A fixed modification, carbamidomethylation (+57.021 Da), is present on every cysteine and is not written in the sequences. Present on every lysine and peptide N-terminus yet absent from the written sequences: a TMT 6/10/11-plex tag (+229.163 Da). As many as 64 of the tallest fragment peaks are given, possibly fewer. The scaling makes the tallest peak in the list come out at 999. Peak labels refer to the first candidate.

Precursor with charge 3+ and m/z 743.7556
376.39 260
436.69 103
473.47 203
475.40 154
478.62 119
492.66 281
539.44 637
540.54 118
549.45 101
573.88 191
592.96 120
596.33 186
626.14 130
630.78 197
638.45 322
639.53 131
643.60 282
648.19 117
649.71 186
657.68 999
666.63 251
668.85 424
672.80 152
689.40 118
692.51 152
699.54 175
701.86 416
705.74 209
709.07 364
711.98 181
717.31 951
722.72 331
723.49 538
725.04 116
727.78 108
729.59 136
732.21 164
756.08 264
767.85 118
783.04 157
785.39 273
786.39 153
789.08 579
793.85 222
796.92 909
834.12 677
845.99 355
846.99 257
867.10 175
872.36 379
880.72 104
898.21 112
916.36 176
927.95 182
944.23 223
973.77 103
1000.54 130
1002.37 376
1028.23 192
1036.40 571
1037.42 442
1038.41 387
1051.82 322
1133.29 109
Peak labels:
376.39	y1 +K
539.44	y2 +Y
638.45	y3 +V
785.39	y4 +F
944.23	y13²⁺
492.66	b5²⁺
549.45	b7²⁺ +GG
592.96	b8²⁺ +S
657.68	b9²⁺ +E
722.72	b10²⁺ +M
796.92	b11²⁺ +F
845.99	b12²⁺ +V
927.95	b13²⁺ +Y
729.59	a3
540.54	y2 M+1
639.53	y3 M+1
786.39	y4 M+1
Assignment: LKGPEGGSEMFVYK (high)
Chemical formula: C94[13C]12H168N19[15N]3O27S
Theoretical neutral mass: 2228.2484 Da
Mass error: -1.5 ppm
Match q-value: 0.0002
Protein: Rho guanine nucleotide exchange factor 40 (ARHGEF40, Q8TER5)
Position in protein: 1303-1316
Organism: Homo sapiens
Order taken from the database: K2-E5

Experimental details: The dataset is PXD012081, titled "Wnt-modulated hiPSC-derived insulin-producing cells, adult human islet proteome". The specimen is from Homo sapiens. Sample details: run type: fraction series; material: hiPSC-derived pancreatic endocrine cells and adult pancreatic islets (mixed in TMT pool); extract: basic pH reversed-phase peptide fraction. The digestion used trypsin. Instrument: Orbitrap Fusion (fragmentation by CID). Low-resolution MS/MS; allow 0.5 m/z on fragment masses.